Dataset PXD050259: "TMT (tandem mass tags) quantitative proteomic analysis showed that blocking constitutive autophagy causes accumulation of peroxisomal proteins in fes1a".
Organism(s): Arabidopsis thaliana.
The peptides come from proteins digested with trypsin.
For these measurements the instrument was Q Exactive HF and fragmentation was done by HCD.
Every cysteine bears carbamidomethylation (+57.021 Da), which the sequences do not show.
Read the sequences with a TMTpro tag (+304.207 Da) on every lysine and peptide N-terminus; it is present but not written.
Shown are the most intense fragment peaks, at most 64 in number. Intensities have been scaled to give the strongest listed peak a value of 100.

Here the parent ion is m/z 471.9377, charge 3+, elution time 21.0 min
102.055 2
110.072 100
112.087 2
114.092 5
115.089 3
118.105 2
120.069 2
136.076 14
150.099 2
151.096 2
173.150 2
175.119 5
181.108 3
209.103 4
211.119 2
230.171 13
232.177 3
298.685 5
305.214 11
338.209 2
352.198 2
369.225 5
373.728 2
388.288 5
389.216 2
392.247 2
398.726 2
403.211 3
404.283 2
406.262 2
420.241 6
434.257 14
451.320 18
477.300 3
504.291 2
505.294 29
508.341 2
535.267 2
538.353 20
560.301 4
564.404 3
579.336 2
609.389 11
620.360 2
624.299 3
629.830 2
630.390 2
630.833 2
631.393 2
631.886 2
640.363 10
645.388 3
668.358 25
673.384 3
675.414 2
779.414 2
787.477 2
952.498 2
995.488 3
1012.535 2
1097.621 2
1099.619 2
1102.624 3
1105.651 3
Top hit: EAYHASK
Confidence in the match: almost certain, 99%
PTMs: only the fixed ones; Molecular formula: C51[13C]14H102N12[15N]4O18; Intensity explained: 67%; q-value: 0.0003; Order not shown by the fragments: none
What each peak is:
| m/z | ion |
|---|---|
| 451.320 | y1 +K |
| 538.353 | y2 +S |
| 609.389 | y3 +A |
| 373.728 | y4^2 +H |
| 434.257 | b1 +E |
| 505.294 | b2 +A |
| 668.358 | b3 +Y |
| 403.211 | b4^2 +H |
| 406.262 | a1 |
| 477.300 | a2 |
| 640.363 | a3 |
| 181.108 | int(HA-28) |
| 209.103 | int(HA) |
| 102.055 | imm E |
| 110.072 | imm H |
| 136.076 | imm Y |
| 305.214 | tag ion |